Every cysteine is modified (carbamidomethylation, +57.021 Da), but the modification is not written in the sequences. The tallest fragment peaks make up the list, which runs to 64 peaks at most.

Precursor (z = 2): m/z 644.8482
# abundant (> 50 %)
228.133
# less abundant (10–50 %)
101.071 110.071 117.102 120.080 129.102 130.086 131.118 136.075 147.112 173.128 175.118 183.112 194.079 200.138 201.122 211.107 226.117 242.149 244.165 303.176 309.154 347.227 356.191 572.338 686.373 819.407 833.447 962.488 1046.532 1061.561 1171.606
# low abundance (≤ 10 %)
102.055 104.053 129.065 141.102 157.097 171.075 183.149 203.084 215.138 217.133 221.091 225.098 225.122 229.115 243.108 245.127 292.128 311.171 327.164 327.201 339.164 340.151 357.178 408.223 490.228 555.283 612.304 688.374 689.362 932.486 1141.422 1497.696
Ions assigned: 101.071 imm. Q; 102.055 imm. E; 120.080 imm. F; 129.102 y_1-H2O; 130.086 y_1-NH3; 147.112 y_1; 173.128 int. TV-CO; 183.112 int. TV-H2O; 200.138 a_2; 201.122 int. TV; 211.107 b_2-NH3; 226.117 int. PQ; 228.133 b_2; 229.115 int. VE; 309.154 int. PQT-H2O; 327.164 int. PQT; 327.201 b_3; 347.227 y_3; 408.223 y_7-H2O^2; 490.228 int. VEFN; 572.338 y_5; 686.373 y_6; 833.447 y_7; 962.488 y_8; 1061.561 y_9; 1171.606 y_10-H2O
Potential peptides:
* VQVEFNPQTVK (confidence 0.99)
PTMs: none | Formula: C58H93N15O18 | Backbone bonds with an ion: 7 of 10 | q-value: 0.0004 | Observed mass: 1287.682 Da | Residues the ladder does not order: V1-Q2, P7-Q8, T9-V10

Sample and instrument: The proteins had been digested by trypsin. The mass spectrometer used for acquisition was Q Exactive. These are deconvoluted peaks, so an ion of higher charge, the precursor included, can appear at its 1+ m/z.